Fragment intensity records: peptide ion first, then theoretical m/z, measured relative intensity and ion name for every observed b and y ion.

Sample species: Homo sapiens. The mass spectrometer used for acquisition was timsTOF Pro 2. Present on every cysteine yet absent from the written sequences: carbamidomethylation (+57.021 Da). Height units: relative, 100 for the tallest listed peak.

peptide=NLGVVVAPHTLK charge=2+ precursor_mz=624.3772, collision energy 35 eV
228.134 : 62 [b2]
285.156 : 78 [b3]
361.245 : 28 [y3]
384.224 : 100 [b4]
483.293 : 73 [b5]
498.303 : 29 [y4]
595.356 : 76 [y5]
666.393 : 96 [y6]
765.462 : 11 [y7]
864.530 : 54 [y8]
963.599 : 12 [y9]
1020.620 : 60 [y10]
1133.704 : 11 [y11]

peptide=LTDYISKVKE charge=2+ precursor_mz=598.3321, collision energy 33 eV
590.351 : 53 [y5]
606.313 : 19 [b5]
703.435 : 55 [y6]
866.498 : 40 [y7]
981.525 : 100 [y8]
1048.604 : 42 [b9]
1082.573 : 92 [y9]

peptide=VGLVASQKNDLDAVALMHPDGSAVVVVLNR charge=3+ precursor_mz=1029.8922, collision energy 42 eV
369.250 : 36 [b4]
402.246 : 32 [y3]
600.383 : 15 [y5]
655.377 : 31 [b7]
681.878 : 15 [y13^2]
699.451 : 31 [y6]
747.398 : 18 [y14^2]
924.512 : 50 [y18^2]
931.993 : 100 [b18^2]
980.520 : 16 [b19^2]
1013.610 : 46 [y10]
1128.637 : 50 [y11]
1225.690 : 38 [y12]
1240.653 : 32 [b12]
1281.179 : 14 [y24^2]
1311.690 : 34 [b13]
1360.213 : 41 [y26^2]

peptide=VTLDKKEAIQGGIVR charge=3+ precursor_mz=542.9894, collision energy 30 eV
274.187 : 27 [y2]
279.168 : 10 [b5^2]
314.207 : 38 [b3]
315.190 : 12 [y6^2]
387.271 : 24 [y3]
429.234 : 10 [b4]
444.293 : 37 [y4]
501.314 : 100 [y5]
535.819 : 29 [y10^2]
557.329 : 15 [b5]
592.338 : 17 [b11^2]
599.867 : 18 [y11^2]
629.373 : 87 [y6]
657.380 : 10 [y12^2]
685.424 : 5 [b6]
713.922 : 23 [y13^2]
742.457 : 18 [y7]
813.494 : 28 [y8]
814.467 : 14 [b7]
885.504 : 29 [b8]
942.537 : 33 [y9]
1070.632 : 15 [y10]
1198.727 : 13 [y11]

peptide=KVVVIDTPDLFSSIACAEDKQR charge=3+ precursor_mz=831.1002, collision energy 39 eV
303.178 : 30 [y2]
327.239 : 59 [b3]
378.237 : 66 [b7^2]
426.307 : 67 [b4]
431.272 : 32 [y3]
484.277 : 78 [b9^2]
489.227 : 16 [y8^2]
539.392 : 44 [b5]
545.769 : 28 [y9^2]
546.299 : 11 [y4]
632.801 : 32 [y11^2]
654.419 : 61 [b6]
706.335 : 52 [y12^2]
746.379 : 12 [y6]
755.466 : 43 [b7]
762.877 : 58 [y13^2]
868.917 : 28 [y15^2]
906.410 : 12 [y7]
919.441 : 73 [y16^2]
967.546 : 13 [b9]
973.501 : 11 [b18^2]
976.955 : 100 [y17^2]
977.447 : 39 [y8]
1033.497 : 33 [y18^2]
1080.630 : 23 [b10]
1083.031 : 51 [y19^2]
1090.531 : 43 [y9]
1177.563 : 31 [y10]
1182.099 : 46 [y21^2]
1264.595 : 28 [y11]
1314.730 : 13 [b12]
1401.762 : 11 [b13]

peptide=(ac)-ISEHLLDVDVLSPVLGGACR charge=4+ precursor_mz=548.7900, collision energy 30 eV
415.221 : 74 [y8^2]
475.253 : 75 [b8^2]
622.320 : 100 [b5]
622.327 : 30 [y12^2]
730.885 : 66 [b13^2]
732.382 : 58 [y7]
735.404 : 14 [b6]
829.435 : 69 [y8]
910.988 : 73 [y17^2]

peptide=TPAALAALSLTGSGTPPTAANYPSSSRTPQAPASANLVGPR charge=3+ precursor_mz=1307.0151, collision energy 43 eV
329.193 : 36 [y3]
341.182 : 45 [b4]
454.266 : 100 [b5]
596.340 : 29 [b7]
639.352 : 26 [y13^2]
709.424 : 12 [b8]
767.926 : 98 [y15^2]
811.442 : 30 [y16^2]
947.000 : 30 [y19^2]
981.548 : 12 [y10]
1010.588 : 47 [b11]
1156.591 : 77 [y23^2]
1211.663 : 49 [b14]
1277.696 : 13 [y13]
1304.167 : 44 [y26^2]
1312.711 : 26 [b15]
1383.202 : 52 [y28^2]
1426.718 : 12 [y29^2]
1434.230 : 22 [b30^2]
1455.229 : 29 [y30^2]
1469.749 : 11 [b31^2]
1505.752 : 22 [y31^2]
1553.794 : 11 [b33^2]
1605.811 : 51 [y33^2]
1607.864 : 12 [b18]

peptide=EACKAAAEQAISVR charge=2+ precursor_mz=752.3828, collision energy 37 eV
361.118 : 34 [b3]
361.219 : 82 [y3]
474.303 : 78 [y4]
489.213 : 100 [b4]
545.341 : 32 [y5]
560.250 : 66 [b5]
631.287 : 82 [b6]
673.399 : 15 [y6]
802.442 : 34 [y7]
873.479 : 37 [y8]
944.516 : 52 [y9]
1015.553 : 71 [y10]
1030.462 : 58 [b10]
1143.648 : 15 [y11]